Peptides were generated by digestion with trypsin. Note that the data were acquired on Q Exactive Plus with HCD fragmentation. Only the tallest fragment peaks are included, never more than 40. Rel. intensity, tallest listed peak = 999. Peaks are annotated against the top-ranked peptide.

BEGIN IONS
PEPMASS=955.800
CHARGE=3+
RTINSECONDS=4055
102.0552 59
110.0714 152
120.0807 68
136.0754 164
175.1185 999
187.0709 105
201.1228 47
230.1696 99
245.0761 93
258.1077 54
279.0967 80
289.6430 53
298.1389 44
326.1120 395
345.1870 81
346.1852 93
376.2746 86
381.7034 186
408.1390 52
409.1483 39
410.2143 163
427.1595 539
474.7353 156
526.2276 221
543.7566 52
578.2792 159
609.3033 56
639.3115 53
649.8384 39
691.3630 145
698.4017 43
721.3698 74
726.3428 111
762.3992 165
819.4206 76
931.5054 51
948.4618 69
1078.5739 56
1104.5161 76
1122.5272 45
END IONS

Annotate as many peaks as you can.
175.1185 y1 +R, 326.1120 y2 +C[+47.9847], 427.1595 y3 +T, 526.2276 y4 +V, 639.3115 y5 +L, 726.3428 y6 +S, 578.2792 b4, 691.3630 b5 +I, 762.3992 b6 +A, 819.4206 b7 +G, 948.4618 b8 +E, 1122.5272 b10 +SS, 409.1483 y3-H2O, 698.4017 b6-CH4SO, 1104.5161 b10-H2O, 187.0709 int(GE), 201.1228 int(SL), 245.0761 int(DE), 258.1077 int(AGE), 279.0967 int(YD), 408.1390 int(YDE), 102.0552 immonium E, 136.0754 immonium Y, 230.1696 whole tag

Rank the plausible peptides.
[+229.1629]-GSGM[+15.9949]IAGESSLAYDEVITISLVTC[+47.9847]R
Estimated confidence: fairly confident, 90%
Other possibilities: none found

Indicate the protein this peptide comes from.
Acetyl-CoA carboxylase 1 (Acaca, Q5SWU9), residues 1798 to 1822.

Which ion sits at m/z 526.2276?
At m/z 526.2276 the ion is y4, which denotes the last 4 residues (VTCR), charge 1+.